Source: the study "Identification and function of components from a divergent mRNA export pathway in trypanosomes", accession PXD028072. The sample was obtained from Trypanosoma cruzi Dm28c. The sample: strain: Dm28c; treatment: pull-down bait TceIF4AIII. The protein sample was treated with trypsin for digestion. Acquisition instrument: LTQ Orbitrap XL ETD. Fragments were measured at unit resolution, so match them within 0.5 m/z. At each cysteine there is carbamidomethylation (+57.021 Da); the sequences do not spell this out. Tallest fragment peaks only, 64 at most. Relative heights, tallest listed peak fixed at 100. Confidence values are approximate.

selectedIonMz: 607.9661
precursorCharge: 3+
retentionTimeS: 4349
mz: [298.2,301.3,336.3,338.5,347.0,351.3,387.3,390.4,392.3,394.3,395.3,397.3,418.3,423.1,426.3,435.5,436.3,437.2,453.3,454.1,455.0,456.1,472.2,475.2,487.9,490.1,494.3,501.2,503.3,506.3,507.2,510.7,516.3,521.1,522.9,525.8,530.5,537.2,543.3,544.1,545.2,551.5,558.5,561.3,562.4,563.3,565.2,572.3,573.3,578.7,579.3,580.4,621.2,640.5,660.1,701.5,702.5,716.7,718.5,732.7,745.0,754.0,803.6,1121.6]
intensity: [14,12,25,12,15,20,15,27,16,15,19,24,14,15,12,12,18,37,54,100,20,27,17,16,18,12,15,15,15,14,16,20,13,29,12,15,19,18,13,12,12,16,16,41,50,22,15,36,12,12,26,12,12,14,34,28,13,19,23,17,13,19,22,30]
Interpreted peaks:
501.2 y3 +YYR
701.5 y5 +VT
351.3 y5++
640.5 y10++
718.5 y12++ +GV
754.0 y13++ +A
803.6 y14++ +V
543.3 b6
1121.6 b11
561.3 b11++
298.2 b3-H2O
426.3 b5-H2O
702.5 y5 isotope
Peptide call: DTVAGVACSFLVTYYR [confident]
Mass error: -0.1 ppm | Share of listed intensity explained: 20% | Bonds covered: 6 of 15 | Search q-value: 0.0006 | Observed mass: 1820.876 Da